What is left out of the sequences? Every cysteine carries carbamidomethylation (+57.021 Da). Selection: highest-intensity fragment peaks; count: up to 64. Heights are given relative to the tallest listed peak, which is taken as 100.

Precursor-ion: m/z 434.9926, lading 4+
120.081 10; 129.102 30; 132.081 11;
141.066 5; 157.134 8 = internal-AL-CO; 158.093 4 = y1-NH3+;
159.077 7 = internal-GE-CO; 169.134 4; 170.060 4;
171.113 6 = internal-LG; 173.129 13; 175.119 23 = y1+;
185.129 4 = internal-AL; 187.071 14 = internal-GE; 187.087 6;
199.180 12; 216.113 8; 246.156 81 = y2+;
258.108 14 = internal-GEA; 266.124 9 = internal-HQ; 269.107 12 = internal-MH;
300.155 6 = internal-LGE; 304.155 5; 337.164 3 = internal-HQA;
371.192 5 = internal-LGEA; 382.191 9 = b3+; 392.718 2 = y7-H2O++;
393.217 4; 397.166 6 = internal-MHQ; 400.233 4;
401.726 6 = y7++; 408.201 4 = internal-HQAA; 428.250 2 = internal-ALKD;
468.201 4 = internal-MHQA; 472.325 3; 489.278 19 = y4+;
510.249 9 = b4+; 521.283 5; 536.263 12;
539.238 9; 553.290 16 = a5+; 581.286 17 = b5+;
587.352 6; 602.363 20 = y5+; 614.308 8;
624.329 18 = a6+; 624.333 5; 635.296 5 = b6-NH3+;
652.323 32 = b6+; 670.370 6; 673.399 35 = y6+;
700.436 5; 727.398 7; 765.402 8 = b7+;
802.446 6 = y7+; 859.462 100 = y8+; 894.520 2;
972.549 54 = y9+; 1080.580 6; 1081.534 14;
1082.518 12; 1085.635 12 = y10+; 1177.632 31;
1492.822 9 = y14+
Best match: LMHQAALLGEALKDAR 99%
PTMs: none | Chemical formula: C75H129N23O22S | Mass error: +0.6 ppm | Explained intensity: 71% | Backbone bonds with an ion: 13 of 15 | Protein: thioredoxin-disulfide reductase (NADPH) (NEMVEDRAFT_v1g188544, A7SDH7) | Protein positions: 166-181 | Measured neutral mass: 1735.941 Da

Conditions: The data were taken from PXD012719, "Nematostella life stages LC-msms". Biological source: Nematostella vectensis. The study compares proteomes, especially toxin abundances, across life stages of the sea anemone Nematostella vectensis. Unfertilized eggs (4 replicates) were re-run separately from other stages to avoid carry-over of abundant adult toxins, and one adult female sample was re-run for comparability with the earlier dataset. The sample was digested using trypsin. Acquisition was done on Q Exactive. Where isotope peaks gave a fragment's charge, it was converted to its singly charged m/z.